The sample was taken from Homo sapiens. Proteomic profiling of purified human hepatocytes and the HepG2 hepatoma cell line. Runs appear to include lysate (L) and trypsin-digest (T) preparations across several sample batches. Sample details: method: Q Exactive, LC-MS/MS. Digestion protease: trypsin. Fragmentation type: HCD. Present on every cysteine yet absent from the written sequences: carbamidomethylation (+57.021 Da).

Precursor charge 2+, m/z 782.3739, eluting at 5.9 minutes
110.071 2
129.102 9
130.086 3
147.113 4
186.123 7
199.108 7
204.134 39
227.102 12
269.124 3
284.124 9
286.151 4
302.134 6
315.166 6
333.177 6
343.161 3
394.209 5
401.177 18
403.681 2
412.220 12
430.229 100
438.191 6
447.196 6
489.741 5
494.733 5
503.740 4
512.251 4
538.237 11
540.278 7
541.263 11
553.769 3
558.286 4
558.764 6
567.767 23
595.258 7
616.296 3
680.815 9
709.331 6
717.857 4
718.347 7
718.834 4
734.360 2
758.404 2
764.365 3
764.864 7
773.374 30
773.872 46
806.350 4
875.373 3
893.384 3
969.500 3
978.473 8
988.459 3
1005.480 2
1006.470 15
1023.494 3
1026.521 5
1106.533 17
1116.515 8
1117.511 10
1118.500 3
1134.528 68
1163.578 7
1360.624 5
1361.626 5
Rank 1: ERDHGPNSLQPEGK, 90%
PTMs: none
Calculated mass: 1562.7437 Da
Precursor mass error: -6.7 ppm
Matched intensity: 91%
Bond coverage: 12 of 13
Protein: Prospero homeobox protein 1 (PROX1, Q92786)
Protein's organism: Homo sapiens
Neutral mass: 1562.733 Da
Residues the ladder does not order: P6-N7
Fragment ions:
* 430.229 = y4
* 1134.528 = b10
* 773.872 = prec-NH3++
* 204.134 = y2
* 773.374 = prec-H2O++
* 567.767 = b10++
* 401.177 = b3
* 1106.533 = a10
* 1006.470 = b9
* 227.102 = internal PE
* 412.220 = y4-H2O
* 538.237 = b4
* 541.263 = y5-NH3
* 1117.511 = b10-NH3
* 129.102 = y1-H2O
* 284.124 = internal PEG
* 680.815 = b12++
* 1116.515 = b10-H2O
* 978.473 = a9
* 1163.578 = y11
* 595.258 = b5
* 199.108 = internal PE-CO
* 540.278 = y5-H2O
* 186.123 = y2-H2O
* 333.177 = y3
* 438.191 = b8-H2O++
* 315.166 = y3-H2O
* 447.196 = b8++
* 709.331 = b13++
* 558.764 = b10-H2O++
* 1026.521 = y10
* 1361.626 = b12 13C
* 1360.624 = b12
* 494.733 = b9-H2O++
* 717.857 = y13++
* 286.151 = b2
* 558.286 = y5
* 503.740 = b9++
* 806.350 = b7
* 147.113 = y1
* 269.124 = b2-NH3
* 875.373 = b8-H2O
* 969.500 = y9
* 130.086 = y1-NH3
* 988.459 = b9-H2O
* 616.296 = b11++
* 893.384 = b8
* 403.681 = b7++
* 758.404 = y7
* 110.071 = Imm-H